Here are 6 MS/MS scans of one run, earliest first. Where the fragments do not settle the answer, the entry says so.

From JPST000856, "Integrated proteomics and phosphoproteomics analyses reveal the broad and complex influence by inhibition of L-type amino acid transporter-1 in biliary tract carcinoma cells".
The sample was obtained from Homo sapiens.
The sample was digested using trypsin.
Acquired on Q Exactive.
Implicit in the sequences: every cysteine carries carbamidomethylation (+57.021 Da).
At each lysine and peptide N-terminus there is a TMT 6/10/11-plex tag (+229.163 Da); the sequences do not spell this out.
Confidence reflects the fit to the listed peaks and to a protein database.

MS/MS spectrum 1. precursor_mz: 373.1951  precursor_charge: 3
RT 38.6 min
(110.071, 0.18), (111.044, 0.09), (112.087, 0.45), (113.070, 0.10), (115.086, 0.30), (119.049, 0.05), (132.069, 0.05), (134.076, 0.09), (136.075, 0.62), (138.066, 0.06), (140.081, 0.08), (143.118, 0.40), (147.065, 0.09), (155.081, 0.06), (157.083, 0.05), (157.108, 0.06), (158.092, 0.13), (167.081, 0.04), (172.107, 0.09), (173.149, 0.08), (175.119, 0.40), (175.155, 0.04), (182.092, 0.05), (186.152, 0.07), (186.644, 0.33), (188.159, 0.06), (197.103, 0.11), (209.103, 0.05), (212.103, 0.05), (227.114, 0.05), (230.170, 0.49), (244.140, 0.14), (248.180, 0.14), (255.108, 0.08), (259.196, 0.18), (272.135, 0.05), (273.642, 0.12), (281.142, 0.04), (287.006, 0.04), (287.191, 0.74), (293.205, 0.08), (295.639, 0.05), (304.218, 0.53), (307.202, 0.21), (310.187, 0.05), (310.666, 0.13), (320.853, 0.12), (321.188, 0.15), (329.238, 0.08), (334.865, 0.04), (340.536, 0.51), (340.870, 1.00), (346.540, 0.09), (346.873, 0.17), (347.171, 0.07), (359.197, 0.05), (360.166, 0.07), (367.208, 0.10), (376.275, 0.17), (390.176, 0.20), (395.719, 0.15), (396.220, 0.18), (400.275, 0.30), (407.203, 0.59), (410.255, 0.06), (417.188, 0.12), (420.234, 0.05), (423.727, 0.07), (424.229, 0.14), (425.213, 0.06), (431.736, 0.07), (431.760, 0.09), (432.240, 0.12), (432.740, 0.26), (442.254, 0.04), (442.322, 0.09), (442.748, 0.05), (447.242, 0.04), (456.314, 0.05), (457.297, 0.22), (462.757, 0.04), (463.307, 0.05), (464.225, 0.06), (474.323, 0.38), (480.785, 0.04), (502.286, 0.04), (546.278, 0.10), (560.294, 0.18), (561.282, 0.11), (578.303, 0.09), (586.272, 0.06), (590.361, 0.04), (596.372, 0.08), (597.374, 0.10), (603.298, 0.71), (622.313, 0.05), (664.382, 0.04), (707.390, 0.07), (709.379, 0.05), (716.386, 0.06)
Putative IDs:
* GIGRYS[+79.9663]R, highly likely
Assigned peaks: 175.119 -> y1; 287.191 -> b1; 400.275 -> b2; 457.297 -> b3; 307.202 -> b4(2+); 157.108 -> y1-H2O; 158.092 -> y1-NH3; 244.140 -> y2-H3PO4; 407.203 -> y3-H3PO4; 310.666 -> y5-H3PO4(2+); 367.208 -> y6-H3PO4(2+); 596.372 -> b4-NH3; 259.196 -> a1; 340.536 -> parent-H3PO4(3+); 112.087 -> immonium R-NH3; 136.075 -> immonium Y; 230.170 -> cleaved tag

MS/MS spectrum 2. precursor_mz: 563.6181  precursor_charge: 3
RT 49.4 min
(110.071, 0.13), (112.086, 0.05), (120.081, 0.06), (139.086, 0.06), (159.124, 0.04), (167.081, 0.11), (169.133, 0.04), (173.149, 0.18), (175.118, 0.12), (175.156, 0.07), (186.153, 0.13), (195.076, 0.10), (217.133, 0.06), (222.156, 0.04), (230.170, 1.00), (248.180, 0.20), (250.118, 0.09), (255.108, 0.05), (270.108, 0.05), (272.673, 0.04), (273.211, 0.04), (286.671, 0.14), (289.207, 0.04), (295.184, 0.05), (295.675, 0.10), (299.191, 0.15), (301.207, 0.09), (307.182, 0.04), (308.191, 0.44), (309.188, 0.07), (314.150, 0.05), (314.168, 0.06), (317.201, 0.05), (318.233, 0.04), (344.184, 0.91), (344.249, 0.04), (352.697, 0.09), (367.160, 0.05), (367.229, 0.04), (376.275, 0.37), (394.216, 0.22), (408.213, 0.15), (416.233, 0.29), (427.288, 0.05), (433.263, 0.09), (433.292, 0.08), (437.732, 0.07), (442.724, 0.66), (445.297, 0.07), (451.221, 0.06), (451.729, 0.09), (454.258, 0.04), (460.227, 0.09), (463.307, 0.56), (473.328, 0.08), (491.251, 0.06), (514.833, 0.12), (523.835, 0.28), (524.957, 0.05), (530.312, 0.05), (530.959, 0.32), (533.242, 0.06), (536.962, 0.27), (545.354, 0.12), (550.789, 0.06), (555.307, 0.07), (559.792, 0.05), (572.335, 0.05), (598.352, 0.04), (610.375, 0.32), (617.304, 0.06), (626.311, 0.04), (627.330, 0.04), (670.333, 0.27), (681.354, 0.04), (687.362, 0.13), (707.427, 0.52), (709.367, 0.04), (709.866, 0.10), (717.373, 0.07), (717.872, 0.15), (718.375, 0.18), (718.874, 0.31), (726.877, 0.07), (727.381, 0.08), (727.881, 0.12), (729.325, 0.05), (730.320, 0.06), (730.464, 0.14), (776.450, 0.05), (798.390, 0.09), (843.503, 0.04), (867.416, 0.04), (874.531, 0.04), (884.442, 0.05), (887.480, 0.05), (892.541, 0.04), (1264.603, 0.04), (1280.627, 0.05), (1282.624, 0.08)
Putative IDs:
* ADRDQS[+79.9663]PFSK, almost certain
Assigned peaks: 376.275 -> y1; 463.307 -> y2; 610.375 -> y3; 707.427 -> y4; 301.207 -> b1; 416.233 -> b2; 572.335 -> b3; 286.671 -> b3(2+); 687.362 -> b4; 344.184 -> b4(2+); 408.213 -> b5(2+); 445.297 -> y2-H2O; 776.450 -> y5-H3PO4; 555.307 -> b3-NH3; 670.333 -> b4-NH3; 798.390 -> b5-NH3; 884.442 -> b6-H3PO4; 442.724 -> b6-H3PO4(2+); 491.251 -> b7-H3PO4(2+); 273.211 -> a1; 530.959 -> parent-H3PO4(3+); 112.086 -> immonium R-NH3; 120.081 -> immonium F; 230.170 -> cleaved tag

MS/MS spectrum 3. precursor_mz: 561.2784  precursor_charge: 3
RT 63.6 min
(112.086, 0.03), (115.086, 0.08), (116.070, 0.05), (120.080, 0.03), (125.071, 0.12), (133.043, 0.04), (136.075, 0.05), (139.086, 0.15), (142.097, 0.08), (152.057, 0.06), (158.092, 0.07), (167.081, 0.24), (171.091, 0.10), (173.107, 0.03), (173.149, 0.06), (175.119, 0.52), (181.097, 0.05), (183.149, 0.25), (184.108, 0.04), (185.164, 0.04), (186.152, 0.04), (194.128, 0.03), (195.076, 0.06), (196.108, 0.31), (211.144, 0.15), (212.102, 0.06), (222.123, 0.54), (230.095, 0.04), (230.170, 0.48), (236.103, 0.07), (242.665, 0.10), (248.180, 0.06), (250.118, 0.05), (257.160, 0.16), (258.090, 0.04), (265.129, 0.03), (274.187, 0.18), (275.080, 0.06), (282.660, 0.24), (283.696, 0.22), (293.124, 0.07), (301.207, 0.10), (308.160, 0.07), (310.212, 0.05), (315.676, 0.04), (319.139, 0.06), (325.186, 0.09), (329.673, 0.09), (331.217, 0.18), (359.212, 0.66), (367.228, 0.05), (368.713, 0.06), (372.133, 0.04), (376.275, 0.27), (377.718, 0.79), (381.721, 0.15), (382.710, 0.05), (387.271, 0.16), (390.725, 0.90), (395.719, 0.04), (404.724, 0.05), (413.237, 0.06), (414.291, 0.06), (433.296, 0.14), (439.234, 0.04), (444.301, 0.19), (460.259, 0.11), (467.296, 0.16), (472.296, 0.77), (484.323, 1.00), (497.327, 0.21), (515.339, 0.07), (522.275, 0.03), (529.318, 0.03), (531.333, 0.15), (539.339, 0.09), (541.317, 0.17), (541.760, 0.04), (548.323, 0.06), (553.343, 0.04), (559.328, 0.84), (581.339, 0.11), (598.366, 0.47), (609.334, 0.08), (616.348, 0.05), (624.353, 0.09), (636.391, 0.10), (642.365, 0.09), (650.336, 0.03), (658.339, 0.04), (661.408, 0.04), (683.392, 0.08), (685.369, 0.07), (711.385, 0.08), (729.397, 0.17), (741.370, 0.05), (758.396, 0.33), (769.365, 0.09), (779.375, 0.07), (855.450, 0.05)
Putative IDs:
* ELSTS[+79.9663]PCNPIVR, highly likely
* ELST[+79.9663]SPCNPIVR, less likely
Assigned peaks, taking the likeliest candidate: 175.119 -> y1; 274.187 -> y2; 387.271 -> y3; 484.323 -> y4; 242.665 -> y4(2+); 598.366 -> y5; 758.396 -> y6; 855.450 -> y7; 359.212 -> b1; 472.296 -> b2; 559.328 -> b3; 158.092 -> y1-NH3; 257.160 -> y2-NH3; 467.296 -> y4-NH3; 581.339 -> y5-NH3; 741.370 -> y6-NH3; 541.317 -> b3-H2O; 642.365 -> b4-H2O; 729.397 -> b5-H3PO4; 331.217 -> a1; 444.301 -> a2; 531.333 -> a3; 183.149 -> PI-CO internal; 184.108 -> NP-CO internal; 211.144 -> PI internal; 212.102 -> NP internal; 230.095 -> PC-CO internal; 258.090 -> PC internal; 275.080 -> CN internal; 310.212 -> PIV internal; 325.186 -> NPI internal; 372.133 -> PCN internal; 112.086 -> immonium R-NH3; 133.043 -> immonium C(cam); 230.170 -> cleaved tag

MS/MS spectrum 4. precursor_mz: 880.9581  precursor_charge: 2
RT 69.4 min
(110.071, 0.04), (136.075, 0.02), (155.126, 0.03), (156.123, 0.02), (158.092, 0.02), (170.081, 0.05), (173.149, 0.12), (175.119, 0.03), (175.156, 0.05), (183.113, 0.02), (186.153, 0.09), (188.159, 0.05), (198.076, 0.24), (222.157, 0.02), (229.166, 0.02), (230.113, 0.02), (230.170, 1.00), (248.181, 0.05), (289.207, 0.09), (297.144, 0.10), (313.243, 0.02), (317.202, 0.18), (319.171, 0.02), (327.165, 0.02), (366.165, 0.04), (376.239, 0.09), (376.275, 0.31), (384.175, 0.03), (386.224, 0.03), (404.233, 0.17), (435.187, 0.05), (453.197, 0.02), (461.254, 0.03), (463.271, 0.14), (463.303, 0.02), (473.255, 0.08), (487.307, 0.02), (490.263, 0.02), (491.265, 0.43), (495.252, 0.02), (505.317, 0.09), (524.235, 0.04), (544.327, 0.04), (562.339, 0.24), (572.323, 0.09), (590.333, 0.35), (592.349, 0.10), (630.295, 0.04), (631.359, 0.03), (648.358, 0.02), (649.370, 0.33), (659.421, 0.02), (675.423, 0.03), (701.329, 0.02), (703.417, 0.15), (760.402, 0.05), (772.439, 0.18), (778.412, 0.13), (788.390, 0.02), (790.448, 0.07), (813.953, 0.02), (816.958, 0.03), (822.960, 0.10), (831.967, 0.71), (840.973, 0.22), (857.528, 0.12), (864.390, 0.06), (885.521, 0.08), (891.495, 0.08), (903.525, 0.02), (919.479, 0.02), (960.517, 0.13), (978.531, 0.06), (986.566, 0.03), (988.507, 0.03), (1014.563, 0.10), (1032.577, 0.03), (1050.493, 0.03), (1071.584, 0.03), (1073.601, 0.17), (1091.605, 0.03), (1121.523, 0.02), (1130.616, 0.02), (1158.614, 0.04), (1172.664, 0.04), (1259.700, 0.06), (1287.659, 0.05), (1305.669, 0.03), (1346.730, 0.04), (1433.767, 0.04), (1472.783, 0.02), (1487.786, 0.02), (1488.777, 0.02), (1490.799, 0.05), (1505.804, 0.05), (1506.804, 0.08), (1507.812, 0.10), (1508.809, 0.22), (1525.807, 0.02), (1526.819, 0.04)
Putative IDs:
* SSSVLS[+79.9663]LEGSEK, almost certain
Assigned peaks: 376.275 -> y1; 505.317 -> y2; 592.349 -> y3; 649.370 -> y4; 778.412 -> y5; 891.495 -> y6; 317.202 -> b1; 404.233 -> b2; 491.265 -> b3; 590.333 -> b4; 703.417 -> b5; 487.307 -> y2-H2O; 631.359 -> y4-H2O; 760.402 -> y5-H2O; 960.517 -> y7-H3PO4; 1073.601 -> y8-H3PO4; 1172.664 -> y9-H3PO4; 1259.700 -> y10-H3PO4; 1346.730 -> y11-H3PO4; 386.224 -> b2-H2O; 473.255 -> b3-H2O; 572.323 -> b4-H2O; 772.439 -> b6-H3PO4; 885.521 -> b7-H3PO4; 1014.563 -> b8-H3PO4; 1071.584 -> b9-H3PO4; 1158.614 -> b10-H3PO4; 1287.659 -> b11-H3PO4; 289.207 -> a1; 376.239 -> a2; 463.271 -> a3; 562.339 -> a4; 675.423 -> a5; 831.967 -> parent-H3PO4(2+); 230.170 -> cleaved tag

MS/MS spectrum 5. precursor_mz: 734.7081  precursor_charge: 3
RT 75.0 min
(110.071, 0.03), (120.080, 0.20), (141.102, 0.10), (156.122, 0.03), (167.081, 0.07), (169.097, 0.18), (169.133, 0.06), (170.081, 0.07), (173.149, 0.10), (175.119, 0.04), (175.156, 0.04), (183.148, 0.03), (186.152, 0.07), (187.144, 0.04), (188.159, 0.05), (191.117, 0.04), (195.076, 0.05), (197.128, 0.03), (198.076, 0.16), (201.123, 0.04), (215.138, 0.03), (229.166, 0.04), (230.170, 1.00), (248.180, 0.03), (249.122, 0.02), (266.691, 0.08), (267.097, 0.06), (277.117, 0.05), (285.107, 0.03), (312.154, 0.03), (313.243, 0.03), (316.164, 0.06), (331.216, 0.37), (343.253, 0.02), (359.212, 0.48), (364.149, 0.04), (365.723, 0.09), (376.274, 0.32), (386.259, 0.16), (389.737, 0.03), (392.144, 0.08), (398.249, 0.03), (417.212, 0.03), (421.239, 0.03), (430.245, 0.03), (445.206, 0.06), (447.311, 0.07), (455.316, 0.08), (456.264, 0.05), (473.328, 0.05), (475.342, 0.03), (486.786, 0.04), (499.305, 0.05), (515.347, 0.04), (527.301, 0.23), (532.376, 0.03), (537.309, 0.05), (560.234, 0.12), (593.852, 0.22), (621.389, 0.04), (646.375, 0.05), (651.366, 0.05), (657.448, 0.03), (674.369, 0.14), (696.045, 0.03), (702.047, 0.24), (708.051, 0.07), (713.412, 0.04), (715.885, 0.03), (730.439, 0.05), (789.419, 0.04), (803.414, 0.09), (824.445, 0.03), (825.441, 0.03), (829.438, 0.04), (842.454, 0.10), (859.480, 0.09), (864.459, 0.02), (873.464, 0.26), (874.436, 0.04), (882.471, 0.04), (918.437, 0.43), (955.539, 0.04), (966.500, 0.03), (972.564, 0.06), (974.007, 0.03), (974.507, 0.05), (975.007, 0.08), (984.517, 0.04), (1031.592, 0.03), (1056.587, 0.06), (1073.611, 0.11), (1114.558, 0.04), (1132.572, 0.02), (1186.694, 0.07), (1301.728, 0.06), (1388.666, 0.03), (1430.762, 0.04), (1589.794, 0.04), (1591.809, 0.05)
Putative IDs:
* EPAFEDITLES[+79.9663]ERK, almost certain
Assigned peaks: 376.274 -> y1; 532.376 -> y2; 266.691 -> y2(2+); 331.216 -> y3(2+); 359.212 -> b1; 456.264 -> b2; 527.301 -> b3; 674.369 -> b4; 803.414 -> b5; 918.437 -> b6; 1132.572 -> b8; 515.347 -> y2-NH3; 730.439 -> y4-H3PO4; 365.723 -> y4-H3PO4(2+); 859.480 -> y5-H3PO4; 430.245 -> y5-H3PO4(2+); 972.564 -> y6-H3PO4; 486.786 -> y6-H3PO4(2+); 1073.611 -> y7-H3PO4; 537.309 -> y7-H3PO4(2+); 1186.694 -> y8-H3PO4; 593.852 -> y8-H3PO4(2+); 1301.728 -> y9-H3PO4; 651.366 -> y9-H3PO4(2+); 1430.762 -> y10-H3PO4; 715.885 -> y10-H3PO4(2+); 789.419 -> y11-H3PO4(2+); 873.464 -> y13-H3PO4(2+); 1114.558 -> b8-H2O; 499.305 -> a3; 646.375 -> a4; 702.047 -> parent-H3PO4(3+); 141.102 -> PA-CO internal; 169.097 -> PA internal; 187.144 -> IT-CO internal; 197.128 -> IT-H2O internal; 215.138 -> IT internal; 249.122 -> FE-CO internal; 277.117 -> FE internal; 316.164 -> PAF internal; 392.144 -> FED internal; 445.206 -> PAFE internal; 560.234 -> PAFED internal; 120.080 -> immonium F; 230.170 -> cleaved tag

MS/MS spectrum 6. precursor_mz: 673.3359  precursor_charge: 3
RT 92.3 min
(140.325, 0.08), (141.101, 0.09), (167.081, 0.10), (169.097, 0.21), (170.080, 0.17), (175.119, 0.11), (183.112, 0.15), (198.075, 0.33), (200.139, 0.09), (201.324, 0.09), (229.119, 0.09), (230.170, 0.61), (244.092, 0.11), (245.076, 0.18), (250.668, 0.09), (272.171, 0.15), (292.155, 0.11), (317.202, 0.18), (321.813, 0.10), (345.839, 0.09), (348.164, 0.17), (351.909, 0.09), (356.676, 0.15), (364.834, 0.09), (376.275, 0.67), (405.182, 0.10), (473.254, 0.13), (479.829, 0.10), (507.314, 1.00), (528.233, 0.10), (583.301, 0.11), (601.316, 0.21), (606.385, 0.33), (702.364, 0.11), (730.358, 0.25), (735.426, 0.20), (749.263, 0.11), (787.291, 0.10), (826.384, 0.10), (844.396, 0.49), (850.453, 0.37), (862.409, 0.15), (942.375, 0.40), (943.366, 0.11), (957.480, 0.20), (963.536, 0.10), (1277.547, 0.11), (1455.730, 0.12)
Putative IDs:
* SSS[+79.9663]QENLLDEVMK, about even
* SS[+79.9663]SQENLLDEVMK, less likely
Assigned peaks, taking the likeliest candidate: 376.275 -> y1; 507.314 -> y2; 606.385 -> y3; 735.426 -> y4; 850.453 -> y5; 963.536 -> y6; 317.202 -> b1; 942.375 -> b6; 473.254 -> b3-H3PO4; 601.316 -> b4-H3PO4; 730.358 -> b5-H3PO4; 844.396 -> b6-H3PO4; 957.480 -> b7-H3PO4; 229.119 -> LD internal; 244.092 -> EN internal; 245.076 -> DE internal; 230.170 -> cleaved tag